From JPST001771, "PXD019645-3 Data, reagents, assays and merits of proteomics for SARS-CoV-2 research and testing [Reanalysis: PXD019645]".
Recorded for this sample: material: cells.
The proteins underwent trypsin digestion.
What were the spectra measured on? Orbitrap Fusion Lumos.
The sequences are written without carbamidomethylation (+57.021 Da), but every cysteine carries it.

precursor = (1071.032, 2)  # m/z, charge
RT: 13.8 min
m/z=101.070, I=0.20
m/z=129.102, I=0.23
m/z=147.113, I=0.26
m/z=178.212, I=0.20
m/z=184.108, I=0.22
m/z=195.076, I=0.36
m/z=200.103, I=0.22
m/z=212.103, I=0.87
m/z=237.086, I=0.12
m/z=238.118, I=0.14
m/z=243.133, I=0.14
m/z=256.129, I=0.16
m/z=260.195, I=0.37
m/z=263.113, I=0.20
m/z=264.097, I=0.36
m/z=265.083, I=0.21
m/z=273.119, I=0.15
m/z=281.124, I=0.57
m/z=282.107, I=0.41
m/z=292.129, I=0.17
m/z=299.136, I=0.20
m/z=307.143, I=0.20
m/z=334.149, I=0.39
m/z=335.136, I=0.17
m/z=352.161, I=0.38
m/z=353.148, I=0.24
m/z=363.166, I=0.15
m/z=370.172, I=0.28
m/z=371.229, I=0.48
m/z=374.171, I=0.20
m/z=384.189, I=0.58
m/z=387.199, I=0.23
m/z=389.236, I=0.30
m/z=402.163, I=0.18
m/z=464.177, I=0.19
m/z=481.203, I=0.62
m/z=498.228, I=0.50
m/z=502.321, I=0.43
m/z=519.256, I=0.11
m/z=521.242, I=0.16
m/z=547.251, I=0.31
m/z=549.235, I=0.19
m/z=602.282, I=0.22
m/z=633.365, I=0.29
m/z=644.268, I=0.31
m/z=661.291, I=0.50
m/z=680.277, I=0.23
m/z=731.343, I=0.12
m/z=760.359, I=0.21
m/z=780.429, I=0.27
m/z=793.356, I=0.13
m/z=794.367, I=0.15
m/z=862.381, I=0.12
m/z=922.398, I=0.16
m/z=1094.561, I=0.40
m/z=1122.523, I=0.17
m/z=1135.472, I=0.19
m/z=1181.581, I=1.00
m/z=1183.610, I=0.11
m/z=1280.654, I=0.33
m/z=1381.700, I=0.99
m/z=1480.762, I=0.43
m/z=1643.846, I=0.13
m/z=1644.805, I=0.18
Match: NPSAQYVTVSGQEFMIEIK (prob. 0.99)
Molecular formula: C95H149N23O31S
Explained intensity: 77%
Bonds covered: 15 of 18
Assignments: imm. Q (101.070) | y1-H2O (129.102) | y1 (147.113) | a2 (184.108) | b2-NH3 (195.076) | internal-AQ (200.103) | b2 (212.103) | internal-PSA-H2O (238.118) | internal-IE (243.133) | internal-PSA (256.129) | y2 (260.195) | internal-SGQ (273.119) | b3-H2O (281.124) | b3-NH3 (282.107) | internal-QY (292.129) | b3 (299.136) | b4-H2O (352.161) | b4-NH3 (353.148) | internal-AQY (363.166) | b4 (370.172) | y3-H2O (371.229) | internal-MIE (374.171) | internal-PSAQ (384.189) | y3 (389.236) | internal-SGQE (402.163) | b5-NH3 (481.203) | b5 (498.228) | y4 (502.321) | internal-EFMI (521.242) | internal-PSAQY (547.251) | y5 (633.365) | b6-NH3 (644.268) | b6 (661.291) | b7 (760.359) | y6 (780.429) | y9 (1094.561) | y10 (1181.581) | y11 (1280.654) | y12 (1381.700) | y13 (1480.762) | y14 (1643.846)